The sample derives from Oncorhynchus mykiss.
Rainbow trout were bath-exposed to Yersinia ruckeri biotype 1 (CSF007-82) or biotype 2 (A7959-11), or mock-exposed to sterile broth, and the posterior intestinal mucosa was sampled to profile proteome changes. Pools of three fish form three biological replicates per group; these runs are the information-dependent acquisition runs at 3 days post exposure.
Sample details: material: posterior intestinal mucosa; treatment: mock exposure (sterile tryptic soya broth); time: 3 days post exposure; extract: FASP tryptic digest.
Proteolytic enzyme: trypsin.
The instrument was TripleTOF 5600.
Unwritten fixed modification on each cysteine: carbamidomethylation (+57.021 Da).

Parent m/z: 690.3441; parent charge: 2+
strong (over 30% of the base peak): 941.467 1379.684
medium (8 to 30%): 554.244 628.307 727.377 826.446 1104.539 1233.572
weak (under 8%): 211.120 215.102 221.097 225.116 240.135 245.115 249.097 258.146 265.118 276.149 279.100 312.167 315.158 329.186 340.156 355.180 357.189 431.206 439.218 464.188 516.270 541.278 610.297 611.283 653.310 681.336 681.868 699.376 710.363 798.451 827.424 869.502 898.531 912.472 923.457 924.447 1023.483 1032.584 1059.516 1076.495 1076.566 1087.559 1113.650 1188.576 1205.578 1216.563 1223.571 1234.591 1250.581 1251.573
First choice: RAEPSSVVDYEK [99%]
Mass error: +0.6 ppm | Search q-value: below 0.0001 | Residues whose order the peaks leave open: A2-E3, P4-S5
Peaks accounted for: 439.218 is y3 +YEK | 554.244 is y4 +D | 653.310 is y5 +V | 1023.483 is y9 | 1223.571 is y11 +AE | 357.189 is b3 +RAE | 541.278 is b5 +PS | 628.307 is b6 +S | 727.377 is b7 +V | 826.446 is b8 +V | 941.467 is b9 +D | 1104.539 is b10 +Y | 1233.572 is b11 +E | 258.146 is y2-H2O | 1205.578 is y11-H2O | 211.120 is b2-NH3 | 340.156 is b3-NH3 | 610.297 is b6-H2O | 611.283 is b6-NH3 | 355.180 is b7-H2O^2+ | 923.457 is b9-H2O | 924.447 is b9-NH3 | 1216.563 is b11-NH3 | 699.376 is a7 | 681.336 is p-H2O^2+ | 1379.684 is p | 215.102 is internal VD